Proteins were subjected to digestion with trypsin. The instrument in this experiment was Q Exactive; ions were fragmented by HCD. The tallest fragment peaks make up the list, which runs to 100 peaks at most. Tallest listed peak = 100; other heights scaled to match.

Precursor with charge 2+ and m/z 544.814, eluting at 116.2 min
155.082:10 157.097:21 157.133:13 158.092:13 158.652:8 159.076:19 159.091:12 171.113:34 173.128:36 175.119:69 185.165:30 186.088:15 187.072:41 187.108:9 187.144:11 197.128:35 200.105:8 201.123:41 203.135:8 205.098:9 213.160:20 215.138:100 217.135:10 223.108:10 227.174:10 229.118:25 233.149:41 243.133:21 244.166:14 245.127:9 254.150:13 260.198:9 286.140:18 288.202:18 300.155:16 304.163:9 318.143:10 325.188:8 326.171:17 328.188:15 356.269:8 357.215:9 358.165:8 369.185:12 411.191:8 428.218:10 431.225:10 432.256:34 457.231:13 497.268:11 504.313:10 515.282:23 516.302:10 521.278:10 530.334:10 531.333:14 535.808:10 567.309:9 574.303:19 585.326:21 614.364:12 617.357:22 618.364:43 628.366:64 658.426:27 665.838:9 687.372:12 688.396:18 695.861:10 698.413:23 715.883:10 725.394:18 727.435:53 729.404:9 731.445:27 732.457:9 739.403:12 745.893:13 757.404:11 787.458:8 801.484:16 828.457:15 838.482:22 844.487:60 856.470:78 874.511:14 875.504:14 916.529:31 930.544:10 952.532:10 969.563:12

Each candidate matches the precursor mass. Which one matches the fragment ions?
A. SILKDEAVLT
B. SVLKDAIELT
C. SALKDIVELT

It's C: SALKDIVELT.

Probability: 99%
Fragment ions: 215.138 y2-H2O, 856.470 b8, 628.366 b6, 727.435 b7, 233.149 y2, 515.282 b5, 159.076 b2, 328.188 int DIV, 244.166 a3, 457.231 int DIVE, 254.150 b3-H2O, 969.563 b9, 497.268 b5-H2O, 535.808 parent-H2O(2+), 952.532 b9-NH3, 930.544 y8, 357.215 int LKD